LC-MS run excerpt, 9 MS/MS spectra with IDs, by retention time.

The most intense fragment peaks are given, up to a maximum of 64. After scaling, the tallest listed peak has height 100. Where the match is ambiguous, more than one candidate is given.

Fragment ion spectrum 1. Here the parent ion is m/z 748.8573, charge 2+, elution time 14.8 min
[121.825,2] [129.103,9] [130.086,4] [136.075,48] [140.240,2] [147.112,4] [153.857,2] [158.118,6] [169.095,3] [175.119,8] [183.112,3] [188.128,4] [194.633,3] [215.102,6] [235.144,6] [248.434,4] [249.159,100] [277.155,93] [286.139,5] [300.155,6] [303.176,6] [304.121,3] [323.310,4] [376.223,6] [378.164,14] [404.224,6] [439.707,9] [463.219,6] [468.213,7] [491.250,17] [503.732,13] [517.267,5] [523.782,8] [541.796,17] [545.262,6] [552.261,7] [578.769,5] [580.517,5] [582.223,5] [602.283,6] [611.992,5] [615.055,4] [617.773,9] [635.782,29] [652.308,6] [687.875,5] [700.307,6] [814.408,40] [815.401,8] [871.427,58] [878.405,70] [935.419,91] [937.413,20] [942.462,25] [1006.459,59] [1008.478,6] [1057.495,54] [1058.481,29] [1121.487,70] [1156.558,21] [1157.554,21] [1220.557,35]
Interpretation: LYVDAGPETM[Oxidation]TQR [0.99]
Modified residues: oxidation on M10; Precursor error: +1.6 ppm; Intensity explained: 78%; Bond coverage: 9 of 12; Protein match: Adenylate kinase isoenzyme 1 (AK1, P00568); Residues: 116-128; Measured neutral mass: 1495.700 Da
Identified fragments: 136.08: imm Y, 175.12: y1, 215.10: internal VD, 249.16: a2, 277.16: b2, 286.14: internal VDA, 303.18: y2, 376.22: b3, 378.16: internal YVD, 404.22: y3, 439.71: y7(2+), 468.21: y8(2+), 491.25: b4, 503.73: y9(2+), 652.31: y5, 814.41: y7-CH4SO, 871.43: y8-CH4SO, 878.41: y7, 935.42: y8, 942.46: y9-CH4SO, 1006.46: y9, 1057.50: y10-CH4SO, 1121.49: y10, 1156.56: y11-CH4SO, 1157.55: y11-CH4SO+i, 1220.56: y11

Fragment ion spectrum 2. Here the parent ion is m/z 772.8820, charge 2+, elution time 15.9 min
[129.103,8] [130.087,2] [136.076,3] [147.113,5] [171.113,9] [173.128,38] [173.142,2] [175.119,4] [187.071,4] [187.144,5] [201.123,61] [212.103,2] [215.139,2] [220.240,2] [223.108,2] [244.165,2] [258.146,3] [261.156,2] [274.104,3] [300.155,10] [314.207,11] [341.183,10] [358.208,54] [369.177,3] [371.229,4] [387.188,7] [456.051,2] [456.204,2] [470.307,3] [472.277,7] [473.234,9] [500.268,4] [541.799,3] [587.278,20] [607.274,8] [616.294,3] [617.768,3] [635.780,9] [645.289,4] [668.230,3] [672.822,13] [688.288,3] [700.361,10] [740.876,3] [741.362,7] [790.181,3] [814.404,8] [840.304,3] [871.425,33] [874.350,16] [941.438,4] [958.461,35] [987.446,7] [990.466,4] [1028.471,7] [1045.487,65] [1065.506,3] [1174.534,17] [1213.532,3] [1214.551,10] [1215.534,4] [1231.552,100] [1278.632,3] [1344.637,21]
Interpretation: SLIGESSGNLNDPNK [0.99]
Modified residues: none; Precursor error: +1.1 ppm; Intensity explained: 83%; Bond coverage: 13 of 14; Protein match: Ras GTPase-activating-like protein IQGAP1 (IQGAP1, P46940); Residues: 1339-1353; Measured neutral mass: 1543.749 Da
Identified fragments: 129.10: y1-H2O, 130.09: y1-NH3, 147.11: y1, 171.11: internal IG, 173.13: a2, 187.07: internal GE, 201.12: b2, 212.10: internal PN, 261.16: y2, 274.10: internal GES, 300.16: internal IGE, 314.21: b3, 341.18: y3-NH3, 358.21: y3, 371.23: b4, 387.19: internal IGES, 456.20: y4-NH3, 472.28: a5, 473.23: y4, 500.27: b5, 587.28: y5, 607.27: y12-H2O(2+), 672.82: y13(2+), 700.36: y6, 814.40: y7, 871.43: y8, 941.44: y9-NH3, 958.46: y9, 1028.47: y10-NH3, 1045.49: y10, 1174.53: y11, 1213.53: y12-H2O, 1231.55: y12, 1344.64: y13

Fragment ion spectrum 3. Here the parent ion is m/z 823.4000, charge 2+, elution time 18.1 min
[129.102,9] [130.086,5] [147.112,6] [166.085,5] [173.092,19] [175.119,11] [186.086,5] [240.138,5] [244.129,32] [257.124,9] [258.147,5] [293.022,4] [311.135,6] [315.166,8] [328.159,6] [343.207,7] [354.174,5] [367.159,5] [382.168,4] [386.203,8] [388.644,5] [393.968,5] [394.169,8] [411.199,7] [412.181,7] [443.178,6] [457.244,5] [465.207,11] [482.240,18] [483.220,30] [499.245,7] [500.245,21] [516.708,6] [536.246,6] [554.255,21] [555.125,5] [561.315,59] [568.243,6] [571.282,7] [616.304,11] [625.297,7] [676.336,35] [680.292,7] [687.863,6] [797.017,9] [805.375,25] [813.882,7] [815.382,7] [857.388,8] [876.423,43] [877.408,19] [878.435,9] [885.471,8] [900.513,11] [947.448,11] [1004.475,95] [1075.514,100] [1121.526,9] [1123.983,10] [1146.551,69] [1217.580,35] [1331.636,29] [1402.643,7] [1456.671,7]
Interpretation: TAAANAAAGAAEN[Deamidated]AFRAP [0.99]
Modified residues: deamidation on N13; Precursor error: -0.1 ppm; Intensity explained: 73%; Bond coverage: 13 of 17; Protein match: Secretory carrier-associated membrane protein 3 (SCAMP3, O14828); Residues: 330-347; Measured neutral mass: 1644.785 Da
Identified fragments: 173.09: b2, 186.09: internal AN, 244.13: b3, 257.12: internal AAN, 315.17: b4, 328.16: internal AAAN, 343.21: y3, 411.20: b5-H2O, 412.18: b5-NH3, 482.24: b6-H2O, 483.22: b6-NH3, 500.25: b6, 554.26: b7-NH3, 561.32: y5, 571.28: b7, 625.30: b8-NH3, 676.34: y6, 805.38: y7, 876.42: y8, 947.45: y9, 1004.48: y10, 1075.51: y11, 1146.55: y12, 1217.58: y13, 1331.64: y14, 1402.64: y15, 1456.67: y16-NH3

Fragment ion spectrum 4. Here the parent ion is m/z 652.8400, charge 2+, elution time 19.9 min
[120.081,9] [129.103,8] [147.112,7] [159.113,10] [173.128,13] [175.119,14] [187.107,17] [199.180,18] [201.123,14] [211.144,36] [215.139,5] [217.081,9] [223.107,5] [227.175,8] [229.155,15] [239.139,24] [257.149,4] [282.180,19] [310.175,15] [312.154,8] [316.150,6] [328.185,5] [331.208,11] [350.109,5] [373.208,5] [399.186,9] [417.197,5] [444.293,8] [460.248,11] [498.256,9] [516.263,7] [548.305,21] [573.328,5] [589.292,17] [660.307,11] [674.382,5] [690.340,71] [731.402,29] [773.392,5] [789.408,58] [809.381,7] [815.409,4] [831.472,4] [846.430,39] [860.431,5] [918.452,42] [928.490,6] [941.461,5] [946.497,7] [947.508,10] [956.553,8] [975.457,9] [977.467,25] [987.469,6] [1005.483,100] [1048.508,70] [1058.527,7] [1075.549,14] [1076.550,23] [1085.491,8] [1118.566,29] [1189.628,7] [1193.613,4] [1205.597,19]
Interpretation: VSLSEVTEEGVR [0.99]
Modified residues: none; Precursor error: +2.7 ppm; Intensity explained: 48%; Bond coverage: 10 of 11; Protein match: Queuine tRNA-ribosyltransferase catalytic subunit 1 (QTRT1, Q9BXR0); Residues: 115-126; Measured neutral mass: 1303.665 Da
Identified fragments: 159.11: a2, 173.13: internal SL-CO, 175.12: y1, 187.11: b2, 201.12: internal SL, 217.08: internal SE, 282.18: b3-H2O, 316.15: internal SEV, 331.21: y3, 417.20: internal SLSE, 460.25: y4, 498.26: b5-H2O, 516.26: b5, 589.29: y5, 690.34: y6, 789.41: y7, 918.45: y8, 987.47: y9-H2O, 1005.48: y9, 1118.57: y10, 1205.60: y11

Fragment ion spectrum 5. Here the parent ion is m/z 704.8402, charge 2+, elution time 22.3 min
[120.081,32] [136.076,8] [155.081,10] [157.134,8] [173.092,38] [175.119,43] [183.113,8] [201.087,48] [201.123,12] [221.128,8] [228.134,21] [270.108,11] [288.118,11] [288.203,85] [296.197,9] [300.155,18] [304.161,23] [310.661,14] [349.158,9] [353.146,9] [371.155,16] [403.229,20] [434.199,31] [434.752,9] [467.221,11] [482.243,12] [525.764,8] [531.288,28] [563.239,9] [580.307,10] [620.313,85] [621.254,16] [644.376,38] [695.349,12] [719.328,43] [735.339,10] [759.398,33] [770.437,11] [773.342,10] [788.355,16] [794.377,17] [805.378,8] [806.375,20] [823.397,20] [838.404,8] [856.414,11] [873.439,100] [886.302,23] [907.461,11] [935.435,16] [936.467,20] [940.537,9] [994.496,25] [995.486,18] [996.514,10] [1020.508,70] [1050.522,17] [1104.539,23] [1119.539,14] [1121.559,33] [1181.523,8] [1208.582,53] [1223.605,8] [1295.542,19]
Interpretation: AQ[Deamidated]STFNDLQDLR [0.99]
Modified residues: deamidation on Q2; Precursor error: +2.0 ppm; Intensity explained: 49%; Bond coverage: 10 of 11; Measured neutral mass: 1407.666 Da
Identified fragments: 120.08: imm F, 173.09: a2, 175.12: y1, 201.09: b2, 270.11: b3-H2O, 288.12: b3, 288.20: y2, 371.16: b4-H2O, 403.23: y3, 531.29: y4, 644.38: y5, 759.40: y6, 856.41: y7-NH3, 873.44: y7, 1020.51: y8, 1104.54: y9-NH3, 1121.56: y9, 1208.58: y10

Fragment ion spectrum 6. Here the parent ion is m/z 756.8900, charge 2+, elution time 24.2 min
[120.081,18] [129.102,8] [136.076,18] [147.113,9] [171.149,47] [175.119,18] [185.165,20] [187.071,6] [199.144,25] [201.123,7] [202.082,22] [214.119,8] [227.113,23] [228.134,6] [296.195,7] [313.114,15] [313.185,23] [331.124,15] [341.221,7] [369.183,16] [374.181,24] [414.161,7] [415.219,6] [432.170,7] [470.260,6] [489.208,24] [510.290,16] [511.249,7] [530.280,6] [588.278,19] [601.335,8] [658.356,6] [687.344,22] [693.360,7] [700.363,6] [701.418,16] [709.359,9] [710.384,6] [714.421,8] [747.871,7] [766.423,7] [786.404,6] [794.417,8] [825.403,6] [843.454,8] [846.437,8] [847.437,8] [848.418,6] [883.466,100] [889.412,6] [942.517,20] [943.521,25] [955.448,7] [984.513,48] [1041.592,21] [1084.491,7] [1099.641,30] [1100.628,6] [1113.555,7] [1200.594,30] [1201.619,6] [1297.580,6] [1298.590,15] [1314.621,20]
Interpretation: VVNSETPVVVDFHA [0.99]
Modified residues: none; Precursor error: +2.3 ppm; Intensity explained: 56%; Bond coverage: 10 of 13; Protein match: Thioredoxin, mitochondrial (TXN2, Q99757); Residues: 74-87; Measured neutral mass: 1511.765 Da
Identified fragments: 120.08: imm F, 171.15: a2, 199.14: b2, 202.08: internal NS, 214.12: internal VN, 227.11: y2, 296.20: internal PVV, 313.11: internal NSE-H2O, 313.19: b3, 331.12: internal NSE, 374.18: y3, 432.17: internal NSET, 489.21: y4, 510.29: internal PVVVD, 511.25: b5-H2O, 588.28: y5, 687.34: y6, 883.47: y8, 984.51: y9, 1113.56: y10, 1200.59: y11, 1314.62: y12

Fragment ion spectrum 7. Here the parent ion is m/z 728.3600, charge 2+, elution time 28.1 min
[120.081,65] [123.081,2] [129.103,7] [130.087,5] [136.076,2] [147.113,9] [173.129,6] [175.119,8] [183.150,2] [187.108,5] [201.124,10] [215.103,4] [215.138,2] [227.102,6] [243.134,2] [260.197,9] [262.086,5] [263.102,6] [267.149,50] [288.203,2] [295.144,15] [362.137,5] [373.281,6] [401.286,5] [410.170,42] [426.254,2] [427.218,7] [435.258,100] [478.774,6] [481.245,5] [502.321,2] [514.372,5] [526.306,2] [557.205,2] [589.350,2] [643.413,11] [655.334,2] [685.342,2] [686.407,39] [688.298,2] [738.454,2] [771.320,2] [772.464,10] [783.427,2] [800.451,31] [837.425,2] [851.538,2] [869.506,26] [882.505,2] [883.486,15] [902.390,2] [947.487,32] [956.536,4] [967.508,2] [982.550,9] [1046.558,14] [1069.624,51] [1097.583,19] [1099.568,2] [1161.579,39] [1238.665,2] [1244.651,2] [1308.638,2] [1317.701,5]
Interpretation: FFDVM[Oxidation]NPSEILK [0.99]
Modified residues: oxidation on M5; Precursor error: -4.2 ppm; Intensity explained: 60%; Bond coverage: 11 of 11; Protein match: Scavenger receptor class B member 1 (SCARB1, Q8WTV0); Residues: 69-80; Measured neutral mass: 1454.705 Da
Identified fragments: 120.08: imm F, 129.10: y1-H2O, 130.09: y1-NH3, 147.11: y1, 187.11: internal DV-CO, 215.10: internal DV, 215.14: internal EI-CO, 243.13: internal EI, 260.20: y2, 262.09: internal M[Oxidation]N, 263.10: internal FD, 267.15: a2, 295.14: b2, 362.14: internal DVM[Oxidation], 373.28: y3, 410.17: b3, 427.22: internal PSEI, 502.32: y4, 589.35: y5, 686.41: y6, 783.43: y7-NH3, 800.45: y7, 883.49: y8-CH4SO, 947.49: y8, 982.55: y9-CH4SO, 1046.56: y9, 1097.58: y10-CH4SO, 1161.58: y10, 1244.65: y11-CH4SO, 1308.64: y11

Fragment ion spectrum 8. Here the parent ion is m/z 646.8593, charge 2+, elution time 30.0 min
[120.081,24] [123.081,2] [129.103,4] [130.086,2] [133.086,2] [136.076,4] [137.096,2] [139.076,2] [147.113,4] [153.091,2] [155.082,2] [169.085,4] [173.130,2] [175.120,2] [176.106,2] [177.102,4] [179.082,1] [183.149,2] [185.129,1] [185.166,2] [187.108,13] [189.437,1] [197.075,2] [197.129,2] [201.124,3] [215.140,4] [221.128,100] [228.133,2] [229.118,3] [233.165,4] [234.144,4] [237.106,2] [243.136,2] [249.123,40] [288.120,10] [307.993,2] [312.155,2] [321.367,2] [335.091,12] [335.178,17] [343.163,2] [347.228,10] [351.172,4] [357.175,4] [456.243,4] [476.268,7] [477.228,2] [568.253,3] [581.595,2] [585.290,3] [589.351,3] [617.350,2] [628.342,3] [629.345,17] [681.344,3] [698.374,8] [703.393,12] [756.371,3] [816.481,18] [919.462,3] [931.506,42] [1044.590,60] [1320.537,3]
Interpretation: TFLDLNLELSK [0.99]
Modified residues: none; Precursor error: +1.3 ppm; Intensity explained: 68%; Bond coverage: 9 of 10; Protein match: NADH dehydrogenase [ubiquinone] flavoprotein 3, mitochondrial (NDUFV3, P56181); Residues: 83-93; Measured neutral mass: 1291.704 Da
Identified fragments: 120.08: imm F, 129.10: y1-H2O, 130.09: y1-NH3, 147.11: y1, 173.13: internal LS-CO, 201.12: internal LS, 221.13: a2, 228.13: internal LN, 229.12: internal LD, 234.14: y2, 249.12: b2, 343.16: internal DLN, 347.23: y3, 357.18: internal NLE, 456.24: internal LDLN, 476.27: y4, 477.23: b4, 589.35: y5, 703.39: y6, 816.48: y7, 931.51: y8, 1044.59: y9

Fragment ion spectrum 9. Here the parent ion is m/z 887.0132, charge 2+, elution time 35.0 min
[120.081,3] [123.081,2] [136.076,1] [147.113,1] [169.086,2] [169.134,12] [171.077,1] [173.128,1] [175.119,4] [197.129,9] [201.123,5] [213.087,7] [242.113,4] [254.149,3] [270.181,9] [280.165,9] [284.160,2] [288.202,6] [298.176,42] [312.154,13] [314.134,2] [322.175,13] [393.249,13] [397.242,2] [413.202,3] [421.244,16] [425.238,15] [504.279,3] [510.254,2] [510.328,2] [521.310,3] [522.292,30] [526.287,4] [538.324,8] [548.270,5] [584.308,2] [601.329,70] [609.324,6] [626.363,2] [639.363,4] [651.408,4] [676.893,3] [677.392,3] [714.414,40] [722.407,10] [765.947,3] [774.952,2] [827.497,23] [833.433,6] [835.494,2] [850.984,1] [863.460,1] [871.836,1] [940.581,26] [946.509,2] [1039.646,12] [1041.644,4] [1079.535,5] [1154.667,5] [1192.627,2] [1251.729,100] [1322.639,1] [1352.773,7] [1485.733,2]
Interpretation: [Gln->pyro-Glu]-QLPVTPDVLIIPSELR [0.99]
Modified residues: cyclisation to pyroglutamate on the N-terminus; Precursor error: +2.0 ppm; Intensity explained: 85%; Bond coverage: 13 of 15; Protein match: DNA polymerase alpha subunit B (POLA2, Q14181); Residues: 530-545; Measured neutral mass: 1772.012 Da
Identified fragments: 173.13: internal VT-CO, 175.12: y1, 197.13: a2, 201.12: internal VT, 213.09: internal PD, 280.17: internal PVT-H2O, 288.20: y2, 298.18: internal PVT, 312.15: internal PDV, 314.13: internal TPD, 322.18: b3, 393.25: a4, 413.20: internal VTPD, 421.24: b4, 425.24: internal PDVL, 504.28: y4, 510.25: internal PVTPD, 522.29: b5, 538.32: internal PDVLI, 584.31: y5-NH3, 601.33: y5, 609.32: internal PVTPDV, 626.36: y11(2+), 651.41: internal PDVLII, 676.89: y12(2+), 677.39: y12(2+)+i, 714.41: y6, 765.95: y14-H2O(2+), 774.95: y14(2+), 827.50: y7, 833.43: b8, 940.58: y8, 1039.65: y9, 1154.67: y10, 1251.73: y11, 1352.77: y12

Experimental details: The material is from Homo sapiens. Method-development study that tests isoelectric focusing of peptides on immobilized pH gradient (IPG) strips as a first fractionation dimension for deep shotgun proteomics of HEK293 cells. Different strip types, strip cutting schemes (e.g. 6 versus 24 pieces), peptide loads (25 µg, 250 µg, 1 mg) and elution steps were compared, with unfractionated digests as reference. The sample: run type: fraction series; strain: HEK293; material: cells; fraction: 07. The fragments were produced by HCD.